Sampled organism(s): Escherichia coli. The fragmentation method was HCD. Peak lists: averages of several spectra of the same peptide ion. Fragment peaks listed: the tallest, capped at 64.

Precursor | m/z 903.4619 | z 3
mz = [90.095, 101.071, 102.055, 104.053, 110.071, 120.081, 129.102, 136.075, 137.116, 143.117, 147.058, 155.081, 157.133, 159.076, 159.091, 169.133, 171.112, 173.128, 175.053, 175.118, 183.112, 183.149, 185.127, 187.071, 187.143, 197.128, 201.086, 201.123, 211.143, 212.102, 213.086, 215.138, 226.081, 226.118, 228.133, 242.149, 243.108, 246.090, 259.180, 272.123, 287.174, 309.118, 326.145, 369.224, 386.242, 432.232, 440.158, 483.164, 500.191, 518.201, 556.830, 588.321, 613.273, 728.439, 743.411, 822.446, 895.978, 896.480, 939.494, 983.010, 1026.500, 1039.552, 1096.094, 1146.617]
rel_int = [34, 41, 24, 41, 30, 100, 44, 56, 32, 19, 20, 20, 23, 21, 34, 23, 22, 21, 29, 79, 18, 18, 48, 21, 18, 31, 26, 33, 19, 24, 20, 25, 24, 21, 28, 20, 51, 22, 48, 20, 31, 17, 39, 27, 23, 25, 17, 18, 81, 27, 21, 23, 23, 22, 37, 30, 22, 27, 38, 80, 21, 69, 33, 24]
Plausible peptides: {"[+42.0106]-MN[+0.9840]QTLLSSFGTPFERVENALAALR": "90%"}
Matched intensity: 34% | Protein: 3,4-dihydroxy-2-butanone 4-phosphate synthase (ribB, P0A7J0) | Location: 1-24 | Protein's organism: Escherichia coli
Labelled peaks:
101.071,Q immonium
102.055,E immonium
104.053,M immonium
120.081,F immonium
175.118,y1
556.830,y10++
728.439,y7
743.411,y13++
822.446,y15++
895.978,y16++
896.480,y16++ isotope
939.494,y17++
983.010,y18++
1039.552,y19++
1096.094,y20++
1146.617,y21++